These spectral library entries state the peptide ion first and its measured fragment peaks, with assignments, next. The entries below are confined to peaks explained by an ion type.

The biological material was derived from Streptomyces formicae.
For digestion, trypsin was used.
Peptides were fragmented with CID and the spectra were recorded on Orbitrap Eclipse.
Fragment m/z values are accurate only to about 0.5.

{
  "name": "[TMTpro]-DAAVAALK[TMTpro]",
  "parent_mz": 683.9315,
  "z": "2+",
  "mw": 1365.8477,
  "mz": [420.27,451.32,491.38,562.32,563.30,564.43,635.42,661.46,675.04,706.53,732.38,803.46,805.53,876.57,916.56,947.63],
  "RelativeIntensity": [57,97,32,49,21,45,65,100,70,72,57,54,42,27,67,79],
  "label": ["b_1","y_1","b_2","b_3","b_3 M+1","y_2","y_3","b_4","prec-H2O++","y_4","b_5","b_6","y_5","y_6","b_7","y_7"]
}
Reliability: almost certain